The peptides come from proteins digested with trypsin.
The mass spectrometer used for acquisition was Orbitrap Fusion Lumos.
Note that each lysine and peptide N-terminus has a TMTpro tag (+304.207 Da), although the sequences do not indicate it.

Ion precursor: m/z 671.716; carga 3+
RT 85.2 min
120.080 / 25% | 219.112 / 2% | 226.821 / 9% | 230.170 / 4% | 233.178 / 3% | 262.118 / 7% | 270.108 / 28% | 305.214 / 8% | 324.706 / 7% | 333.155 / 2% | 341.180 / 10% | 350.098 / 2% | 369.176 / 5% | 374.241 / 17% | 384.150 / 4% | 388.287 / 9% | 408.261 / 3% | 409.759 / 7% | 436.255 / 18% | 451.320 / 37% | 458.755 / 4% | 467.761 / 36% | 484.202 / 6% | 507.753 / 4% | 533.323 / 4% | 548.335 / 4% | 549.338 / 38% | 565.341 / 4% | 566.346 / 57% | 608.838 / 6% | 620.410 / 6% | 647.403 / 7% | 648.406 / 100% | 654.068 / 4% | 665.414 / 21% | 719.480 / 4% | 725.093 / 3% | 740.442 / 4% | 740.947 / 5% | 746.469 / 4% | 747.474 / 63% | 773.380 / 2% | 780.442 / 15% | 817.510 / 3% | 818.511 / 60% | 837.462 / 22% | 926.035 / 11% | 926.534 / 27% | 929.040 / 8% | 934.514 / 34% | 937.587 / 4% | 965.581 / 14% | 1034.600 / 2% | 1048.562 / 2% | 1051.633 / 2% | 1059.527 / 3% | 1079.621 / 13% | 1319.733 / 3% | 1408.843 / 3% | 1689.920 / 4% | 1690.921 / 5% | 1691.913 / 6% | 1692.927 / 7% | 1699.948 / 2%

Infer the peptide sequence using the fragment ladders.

The precursor m/z of 671.716 at charge 3+ translates to a neutral mass of 2012.126 Da.

In the y series, reading runs from the C-terminus and begins at water plus a proton (19.018):
y1 451.320: +432.302 = K(+304.21)
y2 566.346: +115.026 = D
y3 665.414: +99.068 = V
y4 780.442: +115.028 = D
y5 837.462: +57.020 = G
y6 934.514: +97.052 = P
y7 1048.562: +114.048 = N
The last y ion falls 964.57 short of MH+, which corresponds to a gap, left open

Beginning at a proton (1.007), read the b ions from the N-terminus:
b1 436.255: +435.248 = M with the terminal +304.21
b2 549.338: +113.083 = L/I
b3 648.406: +99.068 = V
b4 747.474: +99.068 = V
b5 818.511: +71.037 = A
b6 965.581: +147.070 = F
b7 1079.621: +114.040 = N

Match: MLVVAFNPGDVDK, calculated mass 2012.126 Da. Note that the steps do not separate L from I.

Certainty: almost certain, 99%
Peak assignments:
| m/z | ion |
|---|---|
| 120.080 | imm(F) |
| 219.112 | internal AF |
| 262.118 | internal FN |
| 270.108 | internal PGD |
| 305.214 | cleaved tag |
| 333.155 | internal AFN |
| 369.176 | internal PGDV |
| 384.150 | internal NPGD |
| 408.261 | a1+ |
| 436.255 | b1+ |
| 451.320 | y1+ |
| 458.755 | y6-H2O++ |
| 467.761 | y6++ |
| 484.202 | internal PGDVD |
| 548.335 | y2-H2O+ |
| 549.338 | b2+ |
| 566.346 | y2+ |
| 620.410 | a3+ |
| 647.403 | y3-H2O+ |
| 648.406 | b3+ |
| 665.414 | y3+ |
| 719.480 | a4+ |
| 747.474 | b4+ |
| 780.442 | y4+ |
| 818.511 | b5+ |
| 837.462 | y5+ |
| 934.514 | y6+ |
| 937.587 | a6+ |
| 965.581 | b6+ |
| 1048.562 | y7+ |
| 1051.633 | a7+ |
| 1079.621 | b7+ |